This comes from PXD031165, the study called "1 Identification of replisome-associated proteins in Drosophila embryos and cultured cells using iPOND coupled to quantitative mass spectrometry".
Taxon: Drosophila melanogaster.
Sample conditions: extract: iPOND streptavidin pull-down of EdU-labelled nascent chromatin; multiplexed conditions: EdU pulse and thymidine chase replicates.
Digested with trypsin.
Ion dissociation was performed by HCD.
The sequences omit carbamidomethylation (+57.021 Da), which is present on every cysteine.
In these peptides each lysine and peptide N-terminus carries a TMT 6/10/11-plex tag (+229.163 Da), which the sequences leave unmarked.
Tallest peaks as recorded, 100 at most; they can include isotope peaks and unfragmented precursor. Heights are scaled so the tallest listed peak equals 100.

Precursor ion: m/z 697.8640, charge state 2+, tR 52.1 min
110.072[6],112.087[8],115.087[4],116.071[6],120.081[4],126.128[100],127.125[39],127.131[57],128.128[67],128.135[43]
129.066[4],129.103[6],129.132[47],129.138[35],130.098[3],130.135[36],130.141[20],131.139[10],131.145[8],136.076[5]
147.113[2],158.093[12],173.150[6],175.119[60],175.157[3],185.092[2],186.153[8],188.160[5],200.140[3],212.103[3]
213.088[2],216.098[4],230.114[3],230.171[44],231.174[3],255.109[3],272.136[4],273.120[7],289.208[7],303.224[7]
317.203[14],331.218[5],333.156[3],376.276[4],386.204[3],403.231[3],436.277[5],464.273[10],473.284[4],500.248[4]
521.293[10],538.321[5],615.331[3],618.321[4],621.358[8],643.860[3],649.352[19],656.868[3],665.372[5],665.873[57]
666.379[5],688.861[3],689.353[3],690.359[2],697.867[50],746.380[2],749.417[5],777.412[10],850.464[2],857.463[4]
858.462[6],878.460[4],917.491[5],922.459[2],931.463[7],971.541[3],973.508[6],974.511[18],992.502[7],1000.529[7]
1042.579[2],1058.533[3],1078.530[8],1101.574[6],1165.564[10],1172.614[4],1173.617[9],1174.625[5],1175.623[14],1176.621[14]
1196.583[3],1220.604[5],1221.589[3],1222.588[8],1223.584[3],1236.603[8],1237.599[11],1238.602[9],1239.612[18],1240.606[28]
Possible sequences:
#1 SFGQQTNLDR	confident
Modified residues: only the fixed ones
Calculated monoisotopic mass: 1393.7153 Da
Precursor mass error: -1.3 ppm
Share of listed intensity explained: 67%
Protein match: Transcription factor hamlet (ham, Q8I7Z8)
Position in protein: 882-891
Protein's organism: Drosophila melanogaster
Measured neutral mass: 1393.713 Da
Fragment assignments: 175.119 -> y1 | 403.231 -> y3 | 618.321 -> y5 | 746.380 -> y6 | 931.463 -> y8 | 1078.530 -> y9 | 317.203 -> b1 | 464.273 -> b2 | 521.293 -> b3 | 649.352 -> b4 | 777.412 -> b5 | 878.460 -> b6 | 992.502 -> b7 | 1220.604 -> b9 | 158.093 -> y1-NH3 | 272.136 -> y2-H2O | 273.120 -> y2-NH3 | 386.204 -> y3-NH3 | 500.248 -> y4-NH3 | 289.208 -> a1 | 436.277 -> a2 | 621.358 -> a4 | 749.417 -> a5 | 850.464 -> a6 | 688.861 -> precursor-H2O++ | 689.353 -> precursor-NH3++ | 697.867 -> precursor++ | 333.156 -> int(FGQ) | 112.087 -> immonium R-NH3 | 120.081 -> immonium F | 230.171 -> intact tag | 126.128 -> reporter | 127.125 -> reporter | 127.131 -> reporter | 128.128 -> reporter | 128.135 -> reporter | 129.132 -> reporter | 129.138 -> reporter | 130.135 -> reporter | 130.141 -> reporter | 131.139 -> reporter | 131.145 -> reporter | 231.174 -> intact tag 13C